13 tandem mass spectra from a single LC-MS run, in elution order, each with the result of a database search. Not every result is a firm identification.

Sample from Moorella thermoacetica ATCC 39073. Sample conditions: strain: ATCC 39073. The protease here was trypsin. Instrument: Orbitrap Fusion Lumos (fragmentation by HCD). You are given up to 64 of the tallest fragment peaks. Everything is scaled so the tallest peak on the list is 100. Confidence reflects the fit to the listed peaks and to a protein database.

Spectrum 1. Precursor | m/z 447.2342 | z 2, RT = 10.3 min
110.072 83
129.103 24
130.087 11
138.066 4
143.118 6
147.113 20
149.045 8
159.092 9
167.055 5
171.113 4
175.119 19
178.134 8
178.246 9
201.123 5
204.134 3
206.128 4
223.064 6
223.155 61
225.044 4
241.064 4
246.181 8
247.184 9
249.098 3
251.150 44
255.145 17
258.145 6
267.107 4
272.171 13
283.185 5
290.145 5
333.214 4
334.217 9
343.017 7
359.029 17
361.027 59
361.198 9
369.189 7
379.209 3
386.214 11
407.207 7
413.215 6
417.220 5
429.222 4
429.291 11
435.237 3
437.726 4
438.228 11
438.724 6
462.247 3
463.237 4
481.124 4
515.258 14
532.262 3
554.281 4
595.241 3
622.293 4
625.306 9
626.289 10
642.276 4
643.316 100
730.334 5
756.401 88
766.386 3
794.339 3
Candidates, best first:
* HLQENPR, 99%
Formula: C37H60N14O12; From protein: non-specific serine/threonine protein kinase (Moth_0912, Q2RK10); Residues the ladder does not order: none
Identified fragments:
110.07 → imm(H)
175.12 → y1
223.16 → a2
251.15 → b2
255.15 → y2-NH3
272.17 → y2
361.20 → b3-H2O
369.19 → y3-NH3
379.21 → b3
386.21 → y3
438.23 → parent-H2O^2
438.72 → parent-NH3^2
515.26 → y4
622.29 → b5
625.31 → y5-H2O
626.29 → y5-NH3
643.32 → y5
756.40 → y6

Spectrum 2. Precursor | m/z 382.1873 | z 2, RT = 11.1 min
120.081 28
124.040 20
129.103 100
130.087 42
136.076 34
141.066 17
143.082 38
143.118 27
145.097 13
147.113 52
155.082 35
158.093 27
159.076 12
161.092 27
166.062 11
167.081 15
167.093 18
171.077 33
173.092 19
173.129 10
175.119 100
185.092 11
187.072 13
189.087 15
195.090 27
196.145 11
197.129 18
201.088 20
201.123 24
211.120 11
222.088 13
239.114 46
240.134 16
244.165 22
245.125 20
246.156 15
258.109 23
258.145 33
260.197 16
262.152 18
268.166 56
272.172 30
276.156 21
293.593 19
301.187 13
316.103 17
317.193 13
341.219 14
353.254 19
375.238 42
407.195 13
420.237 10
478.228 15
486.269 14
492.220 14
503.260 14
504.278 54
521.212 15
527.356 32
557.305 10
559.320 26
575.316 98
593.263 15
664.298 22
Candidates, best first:
* VADAMEK, 90%
Formula: C31H54N8O12S; Residues the ladder does not order: none
Identified fragments:
129.10 → y1-H2O
130.09 → y1-NH3
143.12 → a2
147.11 → y1
258.15 → a3
276.16 → y2
407.20 → y3
478.23 → y4
593.26 → y5
664.30 → y6

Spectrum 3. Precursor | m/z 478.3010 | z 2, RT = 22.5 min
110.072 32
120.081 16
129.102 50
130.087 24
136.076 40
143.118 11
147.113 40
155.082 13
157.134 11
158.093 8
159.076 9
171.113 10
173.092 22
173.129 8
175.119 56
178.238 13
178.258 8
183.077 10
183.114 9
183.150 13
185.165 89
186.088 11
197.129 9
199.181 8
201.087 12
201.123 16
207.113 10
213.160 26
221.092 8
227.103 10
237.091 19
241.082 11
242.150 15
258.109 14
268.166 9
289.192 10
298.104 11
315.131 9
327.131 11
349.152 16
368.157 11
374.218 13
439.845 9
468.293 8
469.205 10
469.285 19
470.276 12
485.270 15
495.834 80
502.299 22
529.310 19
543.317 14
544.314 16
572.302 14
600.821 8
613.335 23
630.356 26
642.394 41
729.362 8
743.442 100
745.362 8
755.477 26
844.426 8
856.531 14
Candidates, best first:
* VILQQGAVK, 99%
Formula: C43H78N12O12; Residues the ladder does not order: Q5-V8
Identified fragments:
129.10 → y1-H2O
130.09 → y1-NH3
147.11 → y1
185.17 → a2
213.16 → b2
485.27 → y5-NH3
502.30 → y5
613.34 → y6-NH3
630.36 → y6
743.44 → y7
856.53 → y8

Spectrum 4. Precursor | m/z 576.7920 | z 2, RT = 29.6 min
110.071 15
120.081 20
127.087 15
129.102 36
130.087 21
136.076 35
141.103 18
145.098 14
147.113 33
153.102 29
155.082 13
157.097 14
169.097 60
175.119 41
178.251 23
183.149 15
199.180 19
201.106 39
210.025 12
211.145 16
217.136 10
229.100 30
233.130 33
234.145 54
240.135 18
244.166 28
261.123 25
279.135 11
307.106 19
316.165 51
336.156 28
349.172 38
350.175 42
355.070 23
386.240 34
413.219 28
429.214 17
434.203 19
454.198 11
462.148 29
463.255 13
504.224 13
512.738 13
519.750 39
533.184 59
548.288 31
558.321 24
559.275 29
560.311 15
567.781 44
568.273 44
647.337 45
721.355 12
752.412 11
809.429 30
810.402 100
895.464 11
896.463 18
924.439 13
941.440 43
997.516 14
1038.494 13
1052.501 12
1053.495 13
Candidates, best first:
* IPMYSSSPAAK selected as M+1, 99%
Formula: C51H82N12O16S; Residues the ladder does not order: P8-A10
Identified fragments:
129.10 → y1-H2O
130.09 → y1-NH3
136.08 → imm(Y)
147.11 → y1
183.15 → a2
211.15 → b2
240.14 → int. PAA
386.24 → y4
519.75 → y10^2
567.78 → parent-NH3^2
647.34 → y7
810.40 → y8
941.44 → y9
1038.49 → y10

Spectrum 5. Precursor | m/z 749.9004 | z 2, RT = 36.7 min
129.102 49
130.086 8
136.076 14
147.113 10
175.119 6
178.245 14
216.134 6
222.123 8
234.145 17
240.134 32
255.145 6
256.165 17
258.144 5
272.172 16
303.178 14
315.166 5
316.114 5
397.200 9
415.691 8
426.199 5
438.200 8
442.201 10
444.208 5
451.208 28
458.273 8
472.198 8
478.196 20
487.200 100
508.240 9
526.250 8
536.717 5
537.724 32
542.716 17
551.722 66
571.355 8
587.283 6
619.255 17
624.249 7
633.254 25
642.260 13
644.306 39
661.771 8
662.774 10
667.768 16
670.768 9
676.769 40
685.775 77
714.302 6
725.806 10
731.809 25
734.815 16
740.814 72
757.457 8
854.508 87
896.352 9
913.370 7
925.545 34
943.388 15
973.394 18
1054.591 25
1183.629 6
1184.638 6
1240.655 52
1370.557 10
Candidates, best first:
* EKGEEAPSVLSVPR selected as M+1, 99%
Formula: C64H108N18O23; Residues the ladder does not order: E1-K2, S8-V9, S11-V12
Identified fragments:
175.12 → y1
240.13 → b2-H2O
255.15 → y2-NH3
258.14 → b2
272.17 → y2
315.17 → b3
316.11 → int. GEE
426.20 → b4-H2O
444.21 → b4
458.27 → y4
571.36 → y5
757.46 → y7
854.51 → y8
925.55 → y9
1054.59 → y10
1183.63 → y11
1184.64 → y11 iso1
1240.66 → y12

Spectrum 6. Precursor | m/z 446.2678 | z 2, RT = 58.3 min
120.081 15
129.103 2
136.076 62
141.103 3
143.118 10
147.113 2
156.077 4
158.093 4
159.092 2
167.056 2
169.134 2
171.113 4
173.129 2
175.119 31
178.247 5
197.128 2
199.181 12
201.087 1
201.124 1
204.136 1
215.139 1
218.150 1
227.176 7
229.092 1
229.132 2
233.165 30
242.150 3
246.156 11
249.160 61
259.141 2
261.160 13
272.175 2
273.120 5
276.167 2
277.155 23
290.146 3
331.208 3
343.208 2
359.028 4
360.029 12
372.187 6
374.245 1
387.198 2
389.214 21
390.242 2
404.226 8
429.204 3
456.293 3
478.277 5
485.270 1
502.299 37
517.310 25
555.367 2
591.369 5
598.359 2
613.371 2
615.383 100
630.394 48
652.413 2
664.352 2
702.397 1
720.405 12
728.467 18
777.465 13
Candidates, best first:
* YLLIVDR, 99%
Formula: C42H70N10O11; From protein: Phenylacetate-coenzyme A ligase (Moth_0513, Q2RL46); Residues the ladder does not order: none
Identified fragments:
136.08 → imm(Y)
158.09 → y1-NH3
175.12 → y1
199.18 → int. LL-CO
227.18 → int. LL
249.16 → a2
259.14 → b2-H2O
273.12 → y2-NH3
277.16 → b2
290.15 → y2
372.19 → y3-NH3
389.21 → y3
390.24 → b3
485.27 → y4-NH3
502.30 → y4
598.36 → y5-NH3
615.38 → y5
728.47 → y6

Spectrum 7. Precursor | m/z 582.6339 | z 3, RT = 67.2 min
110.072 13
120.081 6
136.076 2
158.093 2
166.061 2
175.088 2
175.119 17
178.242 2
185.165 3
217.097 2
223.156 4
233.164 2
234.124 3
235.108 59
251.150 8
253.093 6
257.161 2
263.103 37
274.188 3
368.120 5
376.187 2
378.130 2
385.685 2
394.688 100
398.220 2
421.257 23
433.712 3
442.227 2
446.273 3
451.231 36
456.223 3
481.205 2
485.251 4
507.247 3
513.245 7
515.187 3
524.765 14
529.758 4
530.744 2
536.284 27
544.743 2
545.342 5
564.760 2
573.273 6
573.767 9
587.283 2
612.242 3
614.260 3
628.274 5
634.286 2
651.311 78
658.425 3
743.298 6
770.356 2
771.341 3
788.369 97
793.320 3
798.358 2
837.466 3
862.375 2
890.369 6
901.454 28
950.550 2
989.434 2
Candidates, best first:
* YAGFKPDATVIVATVR, carrying a calcium ion in place of two protons (+37.947 Da) at an undetermined site, 40%
Identified fragments:
120.08 → imm(F)
136.08 → imm(Y)
158.09 → y1-NH3
175.12 → y1
217.10 → b2-H2O
235.11 → b2
257.16 → y2-NH3
274.19 → y2
421.26 → y8-NH3^2
446.27 → y4
544.74 → b10^2
545.34 → y5
658.43 → y6

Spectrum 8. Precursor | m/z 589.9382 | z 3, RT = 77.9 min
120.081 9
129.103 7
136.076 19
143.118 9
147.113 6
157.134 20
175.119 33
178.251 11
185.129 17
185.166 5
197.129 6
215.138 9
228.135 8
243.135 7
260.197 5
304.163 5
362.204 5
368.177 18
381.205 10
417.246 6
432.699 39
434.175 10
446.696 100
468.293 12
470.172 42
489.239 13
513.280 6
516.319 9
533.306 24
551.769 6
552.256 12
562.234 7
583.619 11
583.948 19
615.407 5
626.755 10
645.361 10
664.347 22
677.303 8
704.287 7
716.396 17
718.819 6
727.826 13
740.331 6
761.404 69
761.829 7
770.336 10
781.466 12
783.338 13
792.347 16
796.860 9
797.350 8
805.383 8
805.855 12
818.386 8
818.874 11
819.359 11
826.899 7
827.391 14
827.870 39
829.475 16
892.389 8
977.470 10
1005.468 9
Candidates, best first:
* LAETGEGQDLAEVLER, carrying a calcium ion in place of two protons (+37.947 Da) at an undetermined site, 90%
Identified fragments:
157.13 → a2
175.12 → y1
185.13 → b2
304.16 → y2
417.25 → y3
516.32 → y4
645.36 → y5
677.30 → y12^2
716.40 → y6
718.82 → y13-H2O^2
727.83 → y13^2
783.34 → y14-H2O^2
792.35 → y14^2
819.36 → y15-NH3^2
827.87 → y15^2
829.48 → y7

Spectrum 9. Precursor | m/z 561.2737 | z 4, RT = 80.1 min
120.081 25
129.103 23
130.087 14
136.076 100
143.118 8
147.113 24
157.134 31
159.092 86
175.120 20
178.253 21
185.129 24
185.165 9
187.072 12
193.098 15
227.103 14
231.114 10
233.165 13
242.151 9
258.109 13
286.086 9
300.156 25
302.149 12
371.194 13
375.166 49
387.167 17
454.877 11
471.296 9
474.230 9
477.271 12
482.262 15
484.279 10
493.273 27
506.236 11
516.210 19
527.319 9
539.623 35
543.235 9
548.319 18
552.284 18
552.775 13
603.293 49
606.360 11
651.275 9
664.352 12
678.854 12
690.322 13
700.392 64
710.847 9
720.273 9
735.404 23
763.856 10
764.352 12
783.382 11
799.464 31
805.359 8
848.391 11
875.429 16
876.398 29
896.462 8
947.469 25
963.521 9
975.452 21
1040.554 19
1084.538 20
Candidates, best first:
* KGDILVTTETGPEFLPAMER, carrying a calcium ion in place of two protons (+37.947 Da) at an undetermined site, 40%
Identified fragments:
120.08 → imm(F)
175.12 → y1
302.15 → y5^2
506.24 → y4
527.32 → b5
603.29 → y5
690.32 → b13^2
763.86 → b14^2
764.35 → b14^2 iso1
975.45 → y8-NH3

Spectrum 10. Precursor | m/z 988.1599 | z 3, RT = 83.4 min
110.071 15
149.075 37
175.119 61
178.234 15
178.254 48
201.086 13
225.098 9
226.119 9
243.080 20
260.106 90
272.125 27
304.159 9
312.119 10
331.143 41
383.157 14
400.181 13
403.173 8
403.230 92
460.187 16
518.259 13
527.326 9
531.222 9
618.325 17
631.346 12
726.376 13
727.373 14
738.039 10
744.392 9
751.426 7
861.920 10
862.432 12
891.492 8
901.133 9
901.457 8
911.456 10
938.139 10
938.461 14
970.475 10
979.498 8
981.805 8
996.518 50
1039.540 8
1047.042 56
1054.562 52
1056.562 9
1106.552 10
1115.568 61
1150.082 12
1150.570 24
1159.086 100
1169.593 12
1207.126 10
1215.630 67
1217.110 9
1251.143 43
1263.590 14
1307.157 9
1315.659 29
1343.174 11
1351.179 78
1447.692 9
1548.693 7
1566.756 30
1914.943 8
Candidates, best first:
* MQAEALSHTGLVRPGNEDYFILDVER selected as M+2, 99%
Formula: C129H202N36O42S; Residues the ladder does not order: M1-Q2, G10-L11, P14-E17, F20-I21
Identified fragments:
110.07 → imm(H)
175.12 → y1
201.09 → int. AE
225.10 → int. SH
243.08 → b2-NH3
260.11 → b2
272.13 → int. AEA
304.16 → y2
331.14 → b3
400.18 → int. QAEA
403.23 → y3
460.19 → b4
518.26 → y4
531.22 → b5
631.35 → y5
861.92 → y14^2
891.49 → y7
911.46 → y15^2
981.81 → parent-NH3^3
996.52 → y17^2
1047.04 → y18^2
1054.56 → y8
1106.55 → y19-H2O^2
1115.57 → y19^2
1150.08 → y20-H2O^2
1150.57 → y20-NH3^2
1159.09 → y20^2
1169.59 → y9
1207.13 → y21-NH3^2
1215.63 → y21^2
1251.14 → y22^2
1307.16 → y23-NH3^2
1315.66 → y23^2
1351.18 → y24^2
1566.76 → y13

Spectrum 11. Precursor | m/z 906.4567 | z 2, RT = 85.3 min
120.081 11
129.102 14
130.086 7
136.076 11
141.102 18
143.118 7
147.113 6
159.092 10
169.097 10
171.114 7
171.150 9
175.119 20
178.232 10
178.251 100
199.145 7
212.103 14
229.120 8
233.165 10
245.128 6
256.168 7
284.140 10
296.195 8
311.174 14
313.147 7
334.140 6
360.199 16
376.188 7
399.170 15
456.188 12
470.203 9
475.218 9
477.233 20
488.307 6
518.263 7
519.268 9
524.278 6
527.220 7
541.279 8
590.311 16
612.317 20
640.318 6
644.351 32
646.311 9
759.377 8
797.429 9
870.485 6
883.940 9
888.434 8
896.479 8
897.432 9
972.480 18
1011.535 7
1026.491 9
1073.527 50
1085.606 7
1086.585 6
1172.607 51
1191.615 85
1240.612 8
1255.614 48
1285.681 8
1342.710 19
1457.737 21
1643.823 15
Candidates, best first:
* APWDGIVTNVN(deam)GQVGQR, 98%
Formula: C78H122N24O26; Residues the ladder does not order: A1-P2, N9-V10, G12-V14, G15-Q16
Identified fragments:
141.10 → a2
159.09 → imm(W)
169.10 → b2
175.12 → y1
360.20 → y3
399.17 → int. PWD
456.19 → int. PWDG
470.20 → b4
527.22 → b5
612.32 → a6
640.32 → b6
644.35 → y6
759.38 → y7
972.48 → y9
1073.53 → y10
1172.61 → y11
1285.68 → y12
1342.71 → y13
1457.74 → y14
1643.82 → y15

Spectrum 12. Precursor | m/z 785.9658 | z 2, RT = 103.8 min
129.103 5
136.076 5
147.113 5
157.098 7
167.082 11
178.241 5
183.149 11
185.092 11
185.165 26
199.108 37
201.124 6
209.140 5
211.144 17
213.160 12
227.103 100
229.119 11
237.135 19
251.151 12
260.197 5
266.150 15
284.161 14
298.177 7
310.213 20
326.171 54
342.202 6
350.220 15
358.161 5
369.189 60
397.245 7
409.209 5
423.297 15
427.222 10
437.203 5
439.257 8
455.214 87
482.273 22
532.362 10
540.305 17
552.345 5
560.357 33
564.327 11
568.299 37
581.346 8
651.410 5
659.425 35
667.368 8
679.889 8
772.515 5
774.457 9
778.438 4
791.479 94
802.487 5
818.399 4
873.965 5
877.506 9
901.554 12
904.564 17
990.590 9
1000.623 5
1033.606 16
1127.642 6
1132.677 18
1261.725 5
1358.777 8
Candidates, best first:
* VLPEVEIPLVIHVN, 99%
Formula: C74H123N17O20; Residues the ladder does not order: V1-L2, H12-N14
Identified fragments:
185.17 → a2
213.16 → b2
310.21 → b3
326.17 → int. PEV
342.20 → int. VEI
350.22 → int. VIH
358.16 → int. EVE
369.19 → y3
423.30 → int. IPLV
439.26 → b4
455.21 → int. PEVE
482.27 → y4
560.36 → int. PLVIH
568.30 → int. PEVEI
581.35 → y5
659.43 → int. PLVIHV
667.37 → b6
679.89 → y12^2
774.46 → y7-NH3
791.48 → y7
877.51 → b8
904.56 → y8
990.59 → b9
1033.61 → y9
1132.68 → y10
1261.73 → y11
1358.78 → y12

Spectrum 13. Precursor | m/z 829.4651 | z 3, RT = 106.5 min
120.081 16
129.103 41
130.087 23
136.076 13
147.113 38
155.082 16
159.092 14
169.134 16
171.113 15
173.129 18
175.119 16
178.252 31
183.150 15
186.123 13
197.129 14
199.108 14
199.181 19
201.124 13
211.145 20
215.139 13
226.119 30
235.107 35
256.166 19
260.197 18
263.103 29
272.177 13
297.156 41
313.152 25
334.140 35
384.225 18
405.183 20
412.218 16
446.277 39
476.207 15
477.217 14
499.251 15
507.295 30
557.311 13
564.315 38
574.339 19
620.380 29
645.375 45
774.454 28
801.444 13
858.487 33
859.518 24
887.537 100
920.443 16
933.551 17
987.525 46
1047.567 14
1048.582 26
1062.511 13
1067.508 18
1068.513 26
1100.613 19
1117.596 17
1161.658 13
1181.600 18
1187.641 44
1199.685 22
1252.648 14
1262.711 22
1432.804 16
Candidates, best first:
* GPLPQAPIIPTGGVSLENVAQWIK selected as M+1, 99%
Formula: C115H185N29O32; Residues the ladder does not order: G1-P2, L3-A6, P7-I8, P10-G13, N18-V19
Identified fragments:
129.10 → y1-H2O
130.09 → y1-NH3
147.11 → y1
155.08 → b2
159.09 → imm(W)
260.20 → y2
297.16 → int. PQA
313.15 → int. PTGG
412.22 → int. PTGGV
446.28 → y3
499.25 → int. PTGGVS
507.30 → int. PLPQA
557.31 → y4-NH3
564.32 → b6
574.34 → y4
620.38 → int. PQAPII
645.38 → y5
774.45 → b8
858.49 → y7
887.54 → b9
987.53 → y8
1100.61 → y9
1187.64 → y10
1199.69 → b13